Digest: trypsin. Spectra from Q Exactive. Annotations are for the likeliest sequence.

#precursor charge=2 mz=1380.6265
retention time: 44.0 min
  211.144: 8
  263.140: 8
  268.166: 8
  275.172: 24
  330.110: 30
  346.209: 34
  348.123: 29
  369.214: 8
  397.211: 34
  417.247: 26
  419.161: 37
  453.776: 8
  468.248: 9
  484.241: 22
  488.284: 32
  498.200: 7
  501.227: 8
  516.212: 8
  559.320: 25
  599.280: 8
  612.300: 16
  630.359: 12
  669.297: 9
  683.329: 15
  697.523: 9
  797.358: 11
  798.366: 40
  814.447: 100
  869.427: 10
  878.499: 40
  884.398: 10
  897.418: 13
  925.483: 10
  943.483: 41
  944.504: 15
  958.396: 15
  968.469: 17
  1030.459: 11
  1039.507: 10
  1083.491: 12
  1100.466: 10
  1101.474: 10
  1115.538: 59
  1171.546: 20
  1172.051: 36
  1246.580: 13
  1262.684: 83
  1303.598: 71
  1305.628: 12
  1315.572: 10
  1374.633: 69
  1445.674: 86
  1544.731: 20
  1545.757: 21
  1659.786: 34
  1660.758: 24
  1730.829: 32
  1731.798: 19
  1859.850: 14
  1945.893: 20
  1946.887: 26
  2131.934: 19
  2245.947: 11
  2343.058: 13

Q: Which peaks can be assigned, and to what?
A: 211.144 internal-PI, 268.166 internal-PIG, 275.172 y3, 330.110 b3-H2O, 346.209 y4, 348.123 b3, 397.211 internal-PIGE, 417.247 y5, 419.161 b4, 484.241 internal-PIGES, 488.284 y6, 498.200 b5-H2O, 516.212 b5, 559.320 y7, 630.359 y8, 797.358 b8-H2O, 814.447 y10, 925.483 y11-H2O, 943.483 y11, 1030.459 b11, 1083.491 b12-H2O, 1115.538 y13, 1171.546 y27^2, 1172.051 y27^2 isotope, 1246.580 y14, 1303.598 y15, 1315.572 b14, 1374.633 y16, 1445.674 y17, 1544.731 y18, 1659.786 y19, 1730.829 y20, 1945.893 y23, 1946.887 y23 isotope, 2131.934 y25

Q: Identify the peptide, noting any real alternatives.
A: DTMAPIGESGAADVAAGMGDEPSAAAAAGAK [very strong, 99%]

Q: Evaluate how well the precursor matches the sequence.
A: The theoretical m/z is 1380.6262, which gives an error of +0.2 ppm.

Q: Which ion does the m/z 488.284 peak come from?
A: At m/z 488.284 the ion is y6, which denotes the last 6 residues (AAAGAK), charge 1+.

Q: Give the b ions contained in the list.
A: b3, b4, b5, b11 and b14.